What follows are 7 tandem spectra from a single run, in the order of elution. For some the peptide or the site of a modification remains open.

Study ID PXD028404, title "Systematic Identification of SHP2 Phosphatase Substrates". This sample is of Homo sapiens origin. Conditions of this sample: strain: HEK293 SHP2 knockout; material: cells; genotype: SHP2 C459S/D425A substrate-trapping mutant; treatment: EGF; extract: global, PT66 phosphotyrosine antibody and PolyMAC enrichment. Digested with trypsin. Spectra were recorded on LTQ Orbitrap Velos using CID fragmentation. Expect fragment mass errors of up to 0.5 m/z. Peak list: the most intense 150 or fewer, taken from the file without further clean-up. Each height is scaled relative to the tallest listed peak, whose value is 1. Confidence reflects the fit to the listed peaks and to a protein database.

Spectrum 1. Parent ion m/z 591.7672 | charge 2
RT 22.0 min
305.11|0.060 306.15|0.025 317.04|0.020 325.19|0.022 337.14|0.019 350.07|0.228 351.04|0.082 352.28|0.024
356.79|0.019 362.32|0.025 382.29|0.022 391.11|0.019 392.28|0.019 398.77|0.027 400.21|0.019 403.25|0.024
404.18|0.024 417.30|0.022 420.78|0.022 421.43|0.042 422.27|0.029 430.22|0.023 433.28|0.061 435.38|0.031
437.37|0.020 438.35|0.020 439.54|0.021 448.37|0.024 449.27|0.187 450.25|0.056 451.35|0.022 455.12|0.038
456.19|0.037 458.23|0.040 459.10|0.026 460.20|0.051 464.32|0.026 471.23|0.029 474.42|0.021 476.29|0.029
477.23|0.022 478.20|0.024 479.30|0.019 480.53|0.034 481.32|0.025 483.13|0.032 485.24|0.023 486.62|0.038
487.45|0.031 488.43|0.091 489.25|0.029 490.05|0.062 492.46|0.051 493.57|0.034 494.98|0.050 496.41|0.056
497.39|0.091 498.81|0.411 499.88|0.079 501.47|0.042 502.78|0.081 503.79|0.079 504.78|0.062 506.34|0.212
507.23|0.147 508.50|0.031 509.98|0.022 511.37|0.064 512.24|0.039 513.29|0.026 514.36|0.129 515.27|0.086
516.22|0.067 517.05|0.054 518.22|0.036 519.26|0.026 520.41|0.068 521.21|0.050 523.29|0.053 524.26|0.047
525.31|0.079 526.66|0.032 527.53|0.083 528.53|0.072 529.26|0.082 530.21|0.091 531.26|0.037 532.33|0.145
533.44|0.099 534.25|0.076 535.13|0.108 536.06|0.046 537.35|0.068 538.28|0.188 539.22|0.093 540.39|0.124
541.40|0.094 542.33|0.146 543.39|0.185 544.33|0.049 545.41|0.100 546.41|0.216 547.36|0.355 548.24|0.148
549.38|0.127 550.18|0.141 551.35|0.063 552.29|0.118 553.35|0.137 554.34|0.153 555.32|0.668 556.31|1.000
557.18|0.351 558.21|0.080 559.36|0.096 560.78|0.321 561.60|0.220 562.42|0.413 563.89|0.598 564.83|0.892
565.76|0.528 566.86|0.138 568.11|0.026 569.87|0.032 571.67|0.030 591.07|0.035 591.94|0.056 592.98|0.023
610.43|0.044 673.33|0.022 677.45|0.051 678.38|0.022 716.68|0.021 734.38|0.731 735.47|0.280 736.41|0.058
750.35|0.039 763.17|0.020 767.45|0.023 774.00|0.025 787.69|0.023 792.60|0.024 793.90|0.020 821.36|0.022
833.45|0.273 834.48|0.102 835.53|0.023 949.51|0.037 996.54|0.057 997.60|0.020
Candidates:
1) [Acetyl]-M[Oxidation]GWMGEKTGK	0.20
2) [Acetyl]-MGWM[Oxidation]GEKTGK	0.15
Positional isomers that this scan does not fully resolve.
Identified fragments for the leading candidate:
305.11 → y3
497.39 → y9^2
562.42 → y5

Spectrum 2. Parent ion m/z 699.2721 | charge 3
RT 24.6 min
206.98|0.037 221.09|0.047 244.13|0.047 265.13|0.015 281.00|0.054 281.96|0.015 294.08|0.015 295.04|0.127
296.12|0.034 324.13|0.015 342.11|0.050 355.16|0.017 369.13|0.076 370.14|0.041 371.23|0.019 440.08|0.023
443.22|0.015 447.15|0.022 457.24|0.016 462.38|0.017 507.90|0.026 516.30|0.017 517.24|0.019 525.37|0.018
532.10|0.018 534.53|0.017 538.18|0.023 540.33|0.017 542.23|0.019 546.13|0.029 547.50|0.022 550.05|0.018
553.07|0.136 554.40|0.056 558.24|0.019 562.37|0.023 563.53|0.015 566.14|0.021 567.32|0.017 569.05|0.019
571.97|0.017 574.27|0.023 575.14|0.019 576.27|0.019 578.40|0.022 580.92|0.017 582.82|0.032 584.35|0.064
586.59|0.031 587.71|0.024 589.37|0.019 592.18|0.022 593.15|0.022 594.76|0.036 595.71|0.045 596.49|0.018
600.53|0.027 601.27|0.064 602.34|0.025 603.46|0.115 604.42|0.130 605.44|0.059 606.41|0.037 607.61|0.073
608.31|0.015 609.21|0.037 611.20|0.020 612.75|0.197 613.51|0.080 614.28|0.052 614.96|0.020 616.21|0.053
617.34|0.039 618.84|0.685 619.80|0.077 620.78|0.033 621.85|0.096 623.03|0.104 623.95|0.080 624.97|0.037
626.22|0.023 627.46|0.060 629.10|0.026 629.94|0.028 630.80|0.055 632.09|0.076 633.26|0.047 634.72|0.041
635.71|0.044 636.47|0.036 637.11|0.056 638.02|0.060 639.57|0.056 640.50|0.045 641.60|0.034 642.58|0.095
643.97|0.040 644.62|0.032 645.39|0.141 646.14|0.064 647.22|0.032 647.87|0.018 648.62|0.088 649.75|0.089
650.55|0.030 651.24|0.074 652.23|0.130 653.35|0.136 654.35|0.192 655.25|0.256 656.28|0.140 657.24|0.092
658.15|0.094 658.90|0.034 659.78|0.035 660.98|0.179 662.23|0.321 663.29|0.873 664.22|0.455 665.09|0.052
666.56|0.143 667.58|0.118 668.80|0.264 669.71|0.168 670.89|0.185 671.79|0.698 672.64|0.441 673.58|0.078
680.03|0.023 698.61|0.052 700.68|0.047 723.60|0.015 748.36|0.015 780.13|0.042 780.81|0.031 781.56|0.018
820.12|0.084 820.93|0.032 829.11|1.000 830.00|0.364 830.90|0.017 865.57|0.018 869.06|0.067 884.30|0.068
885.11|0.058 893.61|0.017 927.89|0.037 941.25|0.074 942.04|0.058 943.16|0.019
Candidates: no confident match

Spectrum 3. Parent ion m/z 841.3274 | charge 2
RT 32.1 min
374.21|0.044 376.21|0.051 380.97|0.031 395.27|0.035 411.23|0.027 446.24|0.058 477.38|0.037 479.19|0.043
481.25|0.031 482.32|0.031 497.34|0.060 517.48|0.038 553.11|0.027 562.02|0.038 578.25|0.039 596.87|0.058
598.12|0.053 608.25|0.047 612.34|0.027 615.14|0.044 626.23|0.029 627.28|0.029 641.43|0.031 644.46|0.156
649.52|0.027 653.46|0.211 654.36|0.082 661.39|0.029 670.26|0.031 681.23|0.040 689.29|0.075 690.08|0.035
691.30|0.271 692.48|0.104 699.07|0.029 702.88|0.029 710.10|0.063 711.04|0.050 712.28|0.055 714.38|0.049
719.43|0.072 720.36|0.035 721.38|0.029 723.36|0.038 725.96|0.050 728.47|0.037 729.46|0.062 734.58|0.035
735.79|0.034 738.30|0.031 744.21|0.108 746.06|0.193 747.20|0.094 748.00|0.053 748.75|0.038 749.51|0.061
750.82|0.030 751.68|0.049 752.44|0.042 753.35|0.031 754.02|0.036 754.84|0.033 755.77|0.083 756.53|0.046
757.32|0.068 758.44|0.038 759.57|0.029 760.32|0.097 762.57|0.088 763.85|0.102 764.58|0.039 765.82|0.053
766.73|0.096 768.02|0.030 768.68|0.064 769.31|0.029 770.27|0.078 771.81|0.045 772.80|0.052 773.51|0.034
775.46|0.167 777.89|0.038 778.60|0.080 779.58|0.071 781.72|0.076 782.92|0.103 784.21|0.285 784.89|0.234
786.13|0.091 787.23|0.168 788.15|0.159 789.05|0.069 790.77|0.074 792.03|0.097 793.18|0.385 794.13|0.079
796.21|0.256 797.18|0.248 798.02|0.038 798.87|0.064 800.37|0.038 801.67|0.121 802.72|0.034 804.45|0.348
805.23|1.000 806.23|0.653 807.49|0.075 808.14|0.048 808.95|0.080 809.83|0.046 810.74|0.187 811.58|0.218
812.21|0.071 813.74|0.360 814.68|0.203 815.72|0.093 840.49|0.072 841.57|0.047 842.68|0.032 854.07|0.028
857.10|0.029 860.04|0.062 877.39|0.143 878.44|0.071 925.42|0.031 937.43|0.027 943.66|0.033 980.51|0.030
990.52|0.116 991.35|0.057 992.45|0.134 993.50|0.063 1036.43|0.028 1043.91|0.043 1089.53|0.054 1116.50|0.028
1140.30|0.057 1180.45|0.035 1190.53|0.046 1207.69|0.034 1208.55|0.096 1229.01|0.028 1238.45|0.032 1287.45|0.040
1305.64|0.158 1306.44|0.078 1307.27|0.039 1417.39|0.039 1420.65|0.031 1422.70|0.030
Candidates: not identified

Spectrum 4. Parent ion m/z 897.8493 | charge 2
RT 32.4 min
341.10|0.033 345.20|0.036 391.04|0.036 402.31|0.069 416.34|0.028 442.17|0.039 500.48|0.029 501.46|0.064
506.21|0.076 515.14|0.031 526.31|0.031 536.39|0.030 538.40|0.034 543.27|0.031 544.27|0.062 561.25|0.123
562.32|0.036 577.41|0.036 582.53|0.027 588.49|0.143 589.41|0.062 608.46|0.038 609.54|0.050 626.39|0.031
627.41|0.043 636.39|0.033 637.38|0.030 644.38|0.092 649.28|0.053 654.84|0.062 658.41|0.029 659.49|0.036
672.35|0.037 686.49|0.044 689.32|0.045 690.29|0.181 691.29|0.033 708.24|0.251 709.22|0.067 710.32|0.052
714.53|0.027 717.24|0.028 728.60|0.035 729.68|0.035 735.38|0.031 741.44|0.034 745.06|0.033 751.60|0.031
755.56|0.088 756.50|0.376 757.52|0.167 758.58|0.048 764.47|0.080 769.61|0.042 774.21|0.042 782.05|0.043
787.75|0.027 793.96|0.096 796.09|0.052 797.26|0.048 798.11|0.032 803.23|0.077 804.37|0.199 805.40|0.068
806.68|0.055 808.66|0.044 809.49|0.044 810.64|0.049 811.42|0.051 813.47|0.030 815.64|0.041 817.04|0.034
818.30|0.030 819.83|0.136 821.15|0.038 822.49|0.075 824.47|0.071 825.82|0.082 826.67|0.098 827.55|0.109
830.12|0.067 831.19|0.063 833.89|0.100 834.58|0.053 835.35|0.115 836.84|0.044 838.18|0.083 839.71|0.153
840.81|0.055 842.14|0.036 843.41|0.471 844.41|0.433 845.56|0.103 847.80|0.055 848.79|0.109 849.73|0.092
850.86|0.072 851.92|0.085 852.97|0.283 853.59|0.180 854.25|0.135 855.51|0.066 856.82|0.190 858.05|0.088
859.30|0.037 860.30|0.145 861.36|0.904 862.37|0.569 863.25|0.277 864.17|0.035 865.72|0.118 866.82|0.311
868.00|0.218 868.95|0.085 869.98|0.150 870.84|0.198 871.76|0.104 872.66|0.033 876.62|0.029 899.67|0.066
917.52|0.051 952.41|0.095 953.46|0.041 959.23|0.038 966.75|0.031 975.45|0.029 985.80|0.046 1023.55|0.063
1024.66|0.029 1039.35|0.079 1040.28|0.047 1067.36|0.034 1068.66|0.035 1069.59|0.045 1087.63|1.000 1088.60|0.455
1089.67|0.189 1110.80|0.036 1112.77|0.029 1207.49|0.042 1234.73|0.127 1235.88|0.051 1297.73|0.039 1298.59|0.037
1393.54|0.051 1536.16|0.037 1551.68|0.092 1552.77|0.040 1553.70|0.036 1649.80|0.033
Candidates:
1) SDDY[Phospho]M[Oxidation]PM[Oxidation]SPASVSAPK	0.98
Formula: C71H112N17O31PS2 | Calculated monoisotopic mass: 1793.6889 Da | Intensity explained: 30% | Taxon: Homo sapiens | Order taken from the database: S1-Y4, P6-M7, S13-A14, P15-K16
Identified fragments:
402.31 → y4
501.46 → y5
543.27 → b4-18
561.25 → b4
562.32 → b4 13C
588.49 → y6
589.41 → y6 13C
659.49 → y7
690.29 → b5-18
691.29 → b5-18 13C
708.24 → b5
709.22 → b5 13C
756.50 → y8
757.52 → y8 13C
843.41 → y9
952.41 → b7
953.46 → b7 13C
1039.35 → b8
1040.28 → b8 13C
1069.59 → y11-18
1087.63 → y11
1088.60 → y11 13C
1207.49 → b10
1234.73 → y12
1235.88 → y12 13C
1393.54 → b12
1551.68 → b14
1552.77 → b14 13C

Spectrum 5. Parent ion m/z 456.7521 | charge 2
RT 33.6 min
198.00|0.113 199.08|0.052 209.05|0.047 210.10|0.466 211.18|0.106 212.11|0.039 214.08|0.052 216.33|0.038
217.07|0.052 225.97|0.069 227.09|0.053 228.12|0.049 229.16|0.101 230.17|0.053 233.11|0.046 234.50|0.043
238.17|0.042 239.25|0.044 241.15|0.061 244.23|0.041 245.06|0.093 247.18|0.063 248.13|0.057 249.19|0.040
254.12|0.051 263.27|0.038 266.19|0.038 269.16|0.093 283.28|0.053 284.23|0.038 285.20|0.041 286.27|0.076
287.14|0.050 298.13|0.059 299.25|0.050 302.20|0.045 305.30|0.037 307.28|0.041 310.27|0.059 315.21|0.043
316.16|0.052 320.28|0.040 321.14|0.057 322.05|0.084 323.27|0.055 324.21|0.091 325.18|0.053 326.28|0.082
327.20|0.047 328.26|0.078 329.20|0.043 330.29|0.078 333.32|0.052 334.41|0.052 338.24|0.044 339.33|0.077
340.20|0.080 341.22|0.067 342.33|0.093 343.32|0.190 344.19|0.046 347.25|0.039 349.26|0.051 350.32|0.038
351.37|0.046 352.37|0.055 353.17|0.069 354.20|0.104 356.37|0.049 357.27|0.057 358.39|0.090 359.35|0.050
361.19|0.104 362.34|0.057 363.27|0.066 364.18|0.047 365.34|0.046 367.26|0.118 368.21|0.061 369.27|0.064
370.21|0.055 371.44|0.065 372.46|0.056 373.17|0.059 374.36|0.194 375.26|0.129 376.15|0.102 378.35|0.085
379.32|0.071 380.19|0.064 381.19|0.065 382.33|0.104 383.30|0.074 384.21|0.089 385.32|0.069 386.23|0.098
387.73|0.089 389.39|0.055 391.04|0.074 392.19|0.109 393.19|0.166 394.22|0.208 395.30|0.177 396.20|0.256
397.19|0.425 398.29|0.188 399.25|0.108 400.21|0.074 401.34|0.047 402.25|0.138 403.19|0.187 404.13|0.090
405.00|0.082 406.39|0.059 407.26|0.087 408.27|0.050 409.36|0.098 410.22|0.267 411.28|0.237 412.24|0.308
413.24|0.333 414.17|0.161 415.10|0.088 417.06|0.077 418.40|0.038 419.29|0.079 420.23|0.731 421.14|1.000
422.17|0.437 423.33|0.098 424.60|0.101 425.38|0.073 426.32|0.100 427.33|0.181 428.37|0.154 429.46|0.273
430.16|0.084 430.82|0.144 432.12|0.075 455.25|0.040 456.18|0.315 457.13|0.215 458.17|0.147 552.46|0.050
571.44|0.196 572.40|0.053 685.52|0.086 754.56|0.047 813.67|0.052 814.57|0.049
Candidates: unknown

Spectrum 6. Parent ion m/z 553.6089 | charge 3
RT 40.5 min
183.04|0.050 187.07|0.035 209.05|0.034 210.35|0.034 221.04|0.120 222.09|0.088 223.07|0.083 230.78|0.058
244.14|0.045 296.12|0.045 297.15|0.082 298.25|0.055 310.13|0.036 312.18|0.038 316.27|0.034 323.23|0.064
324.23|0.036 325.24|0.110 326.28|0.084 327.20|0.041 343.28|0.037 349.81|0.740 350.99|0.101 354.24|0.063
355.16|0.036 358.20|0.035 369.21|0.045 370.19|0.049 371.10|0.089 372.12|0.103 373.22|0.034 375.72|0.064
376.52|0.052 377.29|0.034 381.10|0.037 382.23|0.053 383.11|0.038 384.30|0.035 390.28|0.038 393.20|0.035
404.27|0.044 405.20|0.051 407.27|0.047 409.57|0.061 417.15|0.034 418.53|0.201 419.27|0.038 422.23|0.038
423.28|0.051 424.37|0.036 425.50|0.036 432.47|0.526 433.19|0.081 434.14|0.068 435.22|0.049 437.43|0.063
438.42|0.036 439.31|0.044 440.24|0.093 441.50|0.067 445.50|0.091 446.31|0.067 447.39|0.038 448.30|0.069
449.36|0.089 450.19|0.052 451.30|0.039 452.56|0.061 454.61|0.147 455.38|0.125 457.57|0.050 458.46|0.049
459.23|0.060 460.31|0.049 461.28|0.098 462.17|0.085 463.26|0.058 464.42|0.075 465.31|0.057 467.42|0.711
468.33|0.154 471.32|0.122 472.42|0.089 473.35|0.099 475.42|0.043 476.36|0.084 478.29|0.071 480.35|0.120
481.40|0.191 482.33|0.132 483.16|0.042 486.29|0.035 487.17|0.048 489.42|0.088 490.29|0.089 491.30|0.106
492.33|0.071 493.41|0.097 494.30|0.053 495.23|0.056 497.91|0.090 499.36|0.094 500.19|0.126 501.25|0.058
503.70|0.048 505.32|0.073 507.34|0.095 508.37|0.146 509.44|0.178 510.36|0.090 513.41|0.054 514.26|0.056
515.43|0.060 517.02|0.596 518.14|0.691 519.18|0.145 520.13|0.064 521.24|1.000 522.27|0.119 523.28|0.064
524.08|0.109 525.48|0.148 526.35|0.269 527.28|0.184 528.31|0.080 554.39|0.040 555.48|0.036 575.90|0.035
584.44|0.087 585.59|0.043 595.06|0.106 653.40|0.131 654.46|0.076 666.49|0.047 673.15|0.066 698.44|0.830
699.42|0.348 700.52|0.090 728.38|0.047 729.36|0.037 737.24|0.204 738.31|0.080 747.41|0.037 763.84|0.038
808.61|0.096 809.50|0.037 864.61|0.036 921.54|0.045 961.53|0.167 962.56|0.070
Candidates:
1) DAQRLS[Phospho]PIPEEVPK	0.85
Formula: C69H116N19O26P | Calculated monoisotopic mass: 1657.8077 Da | Intensity explained: 31% | Taxon: Homo sapiens | Order taken from the database: D1-A2, Q3-R4, S6-I8, P9-E11, P13-K14
Identified fragments:
187.07 → b2
244.14 → y2
297.15 → b3-18
325.24 → y3-18
343.28 → y3
349.81 → y6^2
432.47 → b8-98^2
471.32 → b4
481.40 → b8^2
521.24 → parent-98^3
584.44 → b5
585.59 → b5 13C
595.06 → y10^2
653.40 → b6-98
698.44 → y6
699.42 → y6 13C
737.24 → y12^2
961.53 → b8
962.56 → b8 13C

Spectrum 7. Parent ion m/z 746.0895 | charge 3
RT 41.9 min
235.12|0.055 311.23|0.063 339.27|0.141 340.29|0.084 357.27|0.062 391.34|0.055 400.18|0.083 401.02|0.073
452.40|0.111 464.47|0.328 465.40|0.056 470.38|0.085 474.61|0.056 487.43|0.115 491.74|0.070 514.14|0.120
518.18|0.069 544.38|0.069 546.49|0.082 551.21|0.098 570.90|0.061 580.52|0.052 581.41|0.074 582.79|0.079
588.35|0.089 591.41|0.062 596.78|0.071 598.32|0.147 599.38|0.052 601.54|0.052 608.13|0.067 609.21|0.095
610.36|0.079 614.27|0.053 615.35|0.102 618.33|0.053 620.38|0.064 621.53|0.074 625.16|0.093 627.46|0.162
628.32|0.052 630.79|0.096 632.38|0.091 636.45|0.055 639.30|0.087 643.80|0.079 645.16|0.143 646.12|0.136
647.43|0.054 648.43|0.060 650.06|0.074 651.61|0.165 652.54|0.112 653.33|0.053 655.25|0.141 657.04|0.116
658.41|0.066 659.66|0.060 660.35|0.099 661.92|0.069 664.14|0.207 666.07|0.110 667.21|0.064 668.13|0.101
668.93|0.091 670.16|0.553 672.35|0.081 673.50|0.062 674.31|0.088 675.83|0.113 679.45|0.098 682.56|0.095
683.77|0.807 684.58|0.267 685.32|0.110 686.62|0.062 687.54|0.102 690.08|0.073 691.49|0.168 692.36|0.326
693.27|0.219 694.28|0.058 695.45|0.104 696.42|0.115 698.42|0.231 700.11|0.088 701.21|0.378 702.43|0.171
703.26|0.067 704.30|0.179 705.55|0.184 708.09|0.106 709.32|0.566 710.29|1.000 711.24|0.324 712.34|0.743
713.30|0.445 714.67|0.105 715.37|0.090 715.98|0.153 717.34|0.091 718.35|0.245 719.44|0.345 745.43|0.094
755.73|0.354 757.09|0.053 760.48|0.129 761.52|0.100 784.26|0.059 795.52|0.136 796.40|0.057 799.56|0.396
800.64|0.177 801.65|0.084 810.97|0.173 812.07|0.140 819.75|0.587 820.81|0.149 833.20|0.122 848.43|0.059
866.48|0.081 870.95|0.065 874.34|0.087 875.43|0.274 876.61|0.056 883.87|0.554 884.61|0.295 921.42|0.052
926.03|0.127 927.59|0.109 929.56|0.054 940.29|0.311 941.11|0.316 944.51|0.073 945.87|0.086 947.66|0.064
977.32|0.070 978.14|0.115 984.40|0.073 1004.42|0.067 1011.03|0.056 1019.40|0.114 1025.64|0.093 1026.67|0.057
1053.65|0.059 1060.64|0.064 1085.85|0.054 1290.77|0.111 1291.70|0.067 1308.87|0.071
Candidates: no peptide assigned